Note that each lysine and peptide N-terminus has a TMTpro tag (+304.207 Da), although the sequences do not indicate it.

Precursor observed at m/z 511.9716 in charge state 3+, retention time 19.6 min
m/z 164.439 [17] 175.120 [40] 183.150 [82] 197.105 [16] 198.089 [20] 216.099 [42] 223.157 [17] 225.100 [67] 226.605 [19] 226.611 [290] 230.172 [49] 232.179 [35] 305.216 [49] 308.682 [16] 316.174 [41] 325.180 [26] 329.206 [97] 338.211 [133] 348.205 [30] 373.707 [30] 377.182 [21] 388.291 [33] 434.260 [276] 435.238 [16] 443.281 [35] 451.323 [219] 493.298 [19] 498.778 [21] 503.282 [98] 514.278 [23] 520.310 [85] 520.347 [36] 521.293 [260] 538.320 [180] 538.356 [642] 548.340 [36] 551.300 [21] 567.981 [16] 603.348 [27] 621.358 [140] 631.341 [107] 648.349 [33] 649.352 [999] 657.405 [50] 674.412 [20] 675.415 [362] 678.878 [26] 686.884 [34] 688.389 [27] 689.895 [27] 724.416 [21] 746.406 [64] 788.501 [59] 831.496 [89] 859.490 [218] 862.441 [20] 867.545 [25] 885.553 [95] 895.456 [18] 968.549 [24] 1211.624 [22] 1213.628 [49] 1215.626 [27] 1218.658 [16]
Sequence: ESQPLHSK
How sure: 0.99
Other candidates: none
Modifications: only the fixed ones
Chemical formula: C55[13C]14H114N14[15N]4O20
Calculated monoisotopic mass: 1532.8808 Da
Error: +7.9 ppm
Share of listed intensity explained: 75%
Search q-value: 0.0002
Protein match: Signal-induced proliferation-associated 1-like protein 3 (Sipa1l3, G3X9J0)
Residues: 1118-1125
Protein's organism: Mus musculus
Residues the ladder does not order: none
Matched peaks:
m/z 164.439 [17][?] 175.120 [40][?] 183.150 [82][?] 197.105 [16][internal HS-CO] 198.089 [20][internal SQ-H2O] 216.099 [42][internal SQ] 223.157 [17][?] 225.100 [67][internal HS] 226.605 [19][?] 226.611 [290][?] 230.172 [49][?] 232.179 [35][?] 305.216 [49][whole tag] 308.682 [16][?] 316.174 [41][?] 325.180 [26][?] 329.206 [97][y3-H2O^2] 338.211 [133][y3^2] 348.205 [30][internal PLH] 373.707 [30][?] 377.182 [21][?] 388.291 [33][?] 434.260 [276][b1] 435.238 [16][internal PLHS] 443.281 [35][y5^2] 451.323 [219][y1] 493.298 [19][a2] 498.778 [21][b6^2] 503.282 [98][b2-H2O] 514.278 [23][?] 520.310 [85][?] 520.347 [36][y2-H2O] 521.293 [260][b2] 538.320 [180][?] 538.356 [642][y2] 548.340 [36][?] 551.300 [21][?] 567.981 [16][?] 603.348 [27][?] 621.358 [140][a3] 631.341 [107][b3-H2O] 648.349 [33][?] 649.352 [999][b3] 657.405 [50][y3-H2O] 674.412 [20][?] 675.415 [362][y3] 678.878 [26][?] 686.884 [34][?] 688.389 [27][?] 689.895 [27][?] 724.416 [21][?] 746.406 [64][b4] 788.501 [59][y4] 831.496 [89][a5] 859.490 [218][b5] 862.441 [20][?] 867.545 [25][y5-H2O] 885.553 [95][y5] 895.456 [18][?] 968.549 [24][?] 1211.624 [22][?] 1213.628 [49][?] 1215.626 [27][?] 1218.658 [16][?]

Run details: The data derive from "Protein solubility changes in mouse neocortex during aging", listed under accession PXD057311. Derived from Mus musculus. Sample conditions: run type: fraction series; material: neocortex; fraction: basic pH fraction 64. The digesting enzyme was trypsin. Instrument and fragmentation method: Orbitrap Exploris 480, HCD.